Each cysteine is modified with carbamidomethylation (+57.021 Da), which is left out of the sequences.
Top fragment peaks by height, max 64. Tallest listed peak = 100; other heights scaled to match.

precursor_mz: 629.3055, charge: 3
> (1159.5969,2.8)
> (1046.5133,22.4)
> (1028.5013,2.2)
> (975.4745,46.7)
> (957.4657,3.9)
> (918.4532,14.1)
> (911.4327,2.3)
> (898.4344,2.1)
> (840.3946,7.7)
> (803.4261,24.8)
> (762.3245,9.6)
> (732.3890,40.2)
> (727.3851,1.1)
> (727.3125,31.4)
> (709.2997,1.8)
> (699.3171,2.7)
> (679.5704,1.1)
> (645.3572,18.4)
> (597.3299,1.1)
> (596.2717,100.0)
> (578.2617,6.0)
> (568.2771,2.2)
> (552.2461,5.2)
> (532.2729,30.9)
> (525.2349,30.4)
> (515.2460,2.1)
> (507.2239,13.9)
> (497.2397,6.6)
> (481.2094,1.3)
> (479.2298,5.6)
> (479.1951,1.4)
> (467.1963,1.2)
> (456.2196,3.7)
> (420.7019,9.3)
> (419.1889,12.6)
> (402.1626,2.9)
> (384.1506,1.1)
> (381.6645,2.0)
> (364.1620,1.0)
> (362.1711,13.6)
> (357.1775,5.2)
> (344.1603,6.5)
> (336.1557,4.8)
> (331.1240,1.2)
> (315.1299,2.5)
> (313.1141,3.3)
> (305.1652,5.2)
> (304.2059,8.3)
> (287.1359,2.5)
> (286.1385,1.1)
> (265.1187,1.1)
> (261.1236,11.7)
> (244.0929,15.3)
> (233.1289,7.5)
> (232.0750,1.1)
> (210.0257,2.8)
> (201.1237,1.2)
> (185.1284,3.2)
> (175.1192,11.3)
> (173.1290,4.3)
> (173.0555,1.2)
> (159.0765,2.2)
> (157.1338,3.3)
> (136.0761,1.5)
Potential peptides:
* [+26.0157]-YATYAMLAGDASILDER - 85%
Modifications: an acetaldehyde adduct on the N-terminus
Monoisotopic mass: 1884.8928 Da
Precursor error: +1.0 ppm
Explained intensity: 90%
Protein match: Allophycocyanin beta chain (apcB, Q01952)
Location: 91-107
Organism: Synechocystis sp.
Measured neutral mass: 1884.895 Da
Stretches of unproven order: Y1-A2, D15-E16
Peak assignments:
* 136.0761 = imm Y
* 157.1338 = internal LA-CO
* 159.0765 = internal AS
* 173.0555 = internal GD
* 173.1290 = internal SI-CO
* 175.1192 = y1
* 185.1284 = internal LA
* 201.1237 = internal SI
* 233.1289 = a2
* 244.0929 = internal AGD
* 261.1236 = b2
* 265.1187 = internal TY
* 287.1359 = y2-NH3
* 315.1299 = internal AGDA
* 331.1240 = internal GDAS
* 336.1557 = internal ATY
* 344.1603 = b3-H2O
* 357.1775 = internal LAGD
* 362.1711 = b3
* 402.1626 = y3-NH3
* 419.1889 = y3
* 467.1963 = internal TYAM
* 479.2298 = internal YAML
* 497.2397 = a4
* 507.2239 = b4-H2O
* 515.2460 = y4-NH3
* 525.2349 = b4
* 532.2729 = y4
* 568.2771 = a5
* 578.2617 = b5-H2O
* 596.2717 = b5
* 645.3572 = y5
* 699.3171 = a6
* 709.2997 = b6-H2O
* 727.3125 = b6
* 732.3890 = y6
* 803.4261 = y7
* 840.3946 = b7
* 911.4327 = b8
* 918.4532 = y8
* 957.4657 = y9-H2O
* 975.4745 = y9
* 1028.5013 = y10-H2O
* 1046.5133 = y10
* 1159.5969 = y11

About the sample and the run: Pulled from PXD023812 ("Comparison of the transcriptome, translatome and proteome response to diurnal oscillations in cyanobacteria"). The origin of the sample is Synechocystis sp. PCC 6803 substr. GT-I. Protease used: trypsin. Peptides were fragmented with HCD and the spectra were recorded on Q Exactive HF.